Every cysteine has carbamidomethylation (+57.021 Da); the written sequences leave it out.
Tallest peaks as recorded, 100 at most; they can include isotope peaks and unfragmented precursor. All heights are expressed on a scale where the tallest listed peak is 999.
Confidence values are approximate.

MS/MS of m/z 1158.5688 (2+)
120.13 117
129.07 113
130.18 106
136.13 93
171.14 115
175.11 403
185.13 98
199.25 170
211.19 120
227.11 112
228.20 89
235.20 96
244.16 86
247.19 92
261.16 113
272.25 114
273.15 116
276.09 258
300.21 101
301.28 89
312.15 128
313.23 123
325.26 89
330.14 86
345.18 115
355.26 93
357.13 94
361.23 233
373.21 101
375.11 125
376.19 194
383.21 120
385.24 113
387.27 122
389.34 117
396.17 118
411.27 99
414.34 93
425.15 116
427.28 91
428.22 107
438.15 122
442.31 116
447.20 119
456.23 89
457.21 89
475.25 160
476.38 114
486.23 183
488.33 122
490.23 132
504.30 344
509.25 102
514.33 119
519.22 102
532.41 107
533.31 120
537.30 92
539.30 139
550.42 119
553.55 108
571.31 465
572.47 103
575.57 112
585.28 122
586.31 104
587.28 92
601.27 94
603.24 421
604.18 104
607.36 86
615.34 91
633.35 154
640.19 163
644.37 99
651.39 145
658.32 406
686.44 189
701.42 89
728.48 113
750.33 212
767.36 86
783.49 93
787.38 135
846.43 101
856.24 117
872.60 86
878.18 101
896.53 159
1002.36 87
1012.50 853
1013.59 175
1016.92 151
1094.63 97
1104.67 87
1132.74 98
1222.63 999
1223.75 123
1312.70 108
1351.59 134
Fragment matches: y1 175.11, y4 571.31, y5 658.32, y6 787.38, y8 1012.50, y10 1222.63, y11 1351.59, b2 129.07, b3 276.09, b5 504.30, b6 603.24, b7 750.33, y3-H2O 456.23, y3-NH3 457.21, b5-H2O 486.23, b6-H2O 585.28, y2 or a4 361.23, imm F 120.13, y4 isotope 572.47, b6 isotope 604.18, y8 isotope 1013.59, y10 isotope 1223.75
Sequences that fit: {"GAM(ox)LDVFSQEPLPQESPLWR": "99%"}
Formula: C104H158N26O32S; Bond coverage: 12 of 19; Observed mass: 2315.123 Da

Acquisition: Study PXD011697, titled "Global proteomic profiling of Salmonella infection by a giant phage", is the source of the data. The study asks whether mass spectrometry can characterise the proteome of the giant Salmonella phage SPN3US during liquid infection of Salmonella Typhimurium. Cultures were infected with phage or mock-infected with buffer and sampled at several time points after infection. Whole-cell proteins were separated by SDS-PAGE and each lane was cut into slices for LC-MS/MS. Recorded for this sample: organism: Salmonella enterica serovar Typhimurium; material: cells; medium: M9CA medium with glucose. Enzyme used for proteolysis: trypsin. MS used: Orbitrap Fusion Lumos. The fragment scans are low resolution (about ±0.5 m/z).